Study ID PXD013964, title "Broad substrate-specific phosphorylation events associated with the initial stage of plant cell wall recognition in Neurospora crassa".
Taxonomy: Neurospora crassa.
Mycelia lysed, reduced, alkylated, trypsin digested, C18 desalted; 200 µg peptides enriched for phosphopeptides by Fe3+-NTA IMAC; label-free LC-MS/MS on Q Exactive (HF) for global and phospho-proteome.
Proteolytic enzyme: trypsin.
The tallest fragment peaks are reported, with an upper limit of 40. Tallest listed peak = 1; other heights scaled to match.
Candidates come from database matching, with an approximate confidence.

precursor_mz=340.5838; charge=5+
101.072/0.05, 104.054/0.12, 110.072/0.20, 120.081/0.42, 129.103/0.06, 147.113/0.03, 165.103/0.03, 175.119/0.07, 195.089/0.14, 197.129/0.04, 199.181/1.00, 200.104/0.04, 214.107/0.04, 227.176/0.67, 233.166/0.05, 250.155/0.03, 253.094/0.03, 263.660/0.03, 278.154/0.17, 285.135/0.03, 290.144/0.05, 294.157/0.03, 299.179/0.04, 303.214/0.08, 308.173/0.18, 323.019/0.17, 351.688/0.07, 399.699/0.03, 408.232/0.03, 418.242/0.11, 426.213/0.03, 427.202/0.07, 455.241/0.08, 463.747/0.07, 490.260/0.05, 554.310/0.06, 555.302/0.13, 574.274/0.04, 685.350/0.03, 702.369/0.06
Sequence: VGHLFMAQLFHDRK
Conf.: 99%
Modifications: none | Calculated monoisotopic mass: 1697.8824 Da | Explained intensity: 43% | Bond coverage: 9 of 13 | Protein: Isocitrate lyase (acu-3, P28299) | Neutral mass: 1697.883 Da | Order not fixed by the main ion series: V1-H3, L4-F5, A7-Q8
Explained peaks: 120.08 (imm(F)), 110.07 (imm(H)), 308.17 (int(GHL)), 278.15 (y4++), 555.30 (y4), 104.05 (imm(M)), 418.24 (y3), 303.21 (y2), 455.24 (int(GHLF)), 463.75 (y7-NH3++), 351.69 (y5++), 702.37 (y5), 129.10 (a2), 554.31 (b5), 490.26 (b9-H2O++), 101.07 (imm(Q)), 147.11 (y1), 294.16 (b3), 408.23 (y6++), 685.35 (b6)